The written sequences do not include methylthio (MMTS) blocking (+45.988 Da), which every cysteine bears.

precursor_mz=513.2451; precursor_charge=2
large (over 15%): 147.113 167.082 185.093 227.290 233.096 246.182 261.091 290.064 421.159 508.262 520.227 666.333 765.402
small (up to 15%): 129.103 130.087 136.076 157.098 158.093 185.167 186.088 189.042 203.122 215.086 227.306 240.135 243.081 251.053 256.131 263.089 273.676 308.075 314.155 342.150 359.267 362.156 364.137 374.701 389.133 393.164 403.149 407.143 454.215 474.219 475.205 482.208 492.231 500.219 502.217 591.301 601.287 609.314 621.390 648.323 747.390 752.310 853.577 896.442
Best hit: EMVGTCLVK [near certain, 99%]
Modified residues: only the fixed ones | Calculated monoisotopic mass: 1024.4755 Da | Error: +0.1 ppm | Share of listed intensity explained: 63%
Labelled peaks:
- 129.10: y1-H2O
- 130.09: y1-NH3
- 147.11: y1
- 157.10: VG internal
- 233.10: a2
- 243.08: b2-H2O
- 246.18: y2
- 251.05: TC internal
- 261.09: b2
- 263.09: CL internal
- 290.06: GTC-H2O internal
- 308.08: GTC internal
- 342.15: b3-H2O
- 359.27: y3
- 362.16: CLV internal
- 364.14: TCL internal
- 407.14: VGTC internal
- 421.16: GTCL internal
- 500.22: b5-H2O
- 508.26: y4
- 591.30: y5-H2O
- 609.31: y5
- 648.32: y6-H2O
- 666.33: y6
- 747.39: y7-H2O
- 765.40: y7
- 896.44: y8

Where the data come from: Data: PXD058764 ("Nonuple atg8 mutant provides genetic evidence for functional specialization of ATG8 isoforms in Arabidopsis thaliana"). This sample is of Arabidopsis thaliana origin. Sample details: strain: Col-0; material: seedlings, 7-day-old; extract: streptavidin pull-down of biotinylated proteins, on-bead trypsin digest. The peptides come from proteins digested with trypsin. Peptides were fragmented with HCD and the spectra were recorded on Orbitrap Exploris 480.